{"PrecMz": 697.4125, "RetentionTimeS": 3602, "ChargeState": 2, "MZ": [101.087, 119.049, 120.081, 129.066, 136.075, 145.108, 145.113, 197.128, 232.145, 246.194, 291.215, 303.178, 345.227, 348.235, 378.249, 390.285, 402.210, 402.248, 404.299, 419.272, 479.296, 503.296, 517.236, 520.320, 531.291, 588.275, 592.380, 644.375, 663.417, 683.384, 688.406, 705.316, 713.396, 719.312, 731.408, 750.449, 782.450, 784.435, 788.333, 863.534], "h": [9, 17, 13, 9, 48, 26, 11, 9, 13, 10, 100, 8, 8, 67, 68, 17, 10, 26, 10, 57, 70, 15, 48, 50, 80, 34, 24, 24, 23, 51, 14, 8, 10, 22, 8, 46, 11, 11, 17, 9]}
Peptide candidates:
1. (+144.10)-SLGEISALTSK(+144.10), probability 99%
Modifications: an iTRAQ 4-plex tag on the N-terminus and an iTRAQ 4-plex tag on K11
Molecular formula: C55[13C]6H108N14[15N]2O20
Theoretical neutral mass: 1392.8068 Da
Mass error: +2.6 ppm
Matched intensity: 49%
Backbone bonds with an ion: 10 of 10
Source protein: Vinculin (VCL, P18206)
Species: Homo sapiens
Measured neutral mass: 1392.810 Da
Stretches of unproven order: none
Fragment ions: 232.145 is b1 | 291.215 is y1 | 345.227 is b2 | 378.249 is y2 | 402.248 is b3 | 479.296 is y3 | 503.296 is a4 | 531.291 is b4 | 592.380 is y4 | 644.375 is b5 | 663.417 is y5 | 688.406 is prec-H2O^2 | 713.396 is b6-H2O | 731.408 is b6 | 750.449 is y6 | 784.435 is b7-H2O | 863.534 is y7

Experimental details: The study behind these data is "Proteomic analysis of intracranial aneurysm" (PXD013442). Species of origin: Homo sapiens. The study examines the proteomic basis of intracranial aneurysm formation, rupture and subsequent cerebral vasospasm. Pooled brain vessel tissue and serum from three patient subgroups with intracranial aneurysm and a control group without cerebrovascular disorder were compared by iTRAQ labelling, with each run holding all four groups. Conditions of this sample: material: brain vessel tissue; groups in itraq mix: control and three intracranial aneurysm subgroups (pooled). Digested with trypsin. Tandem mass spectra were obtained on LTQ Orbitrap by means of HCD fragmentation.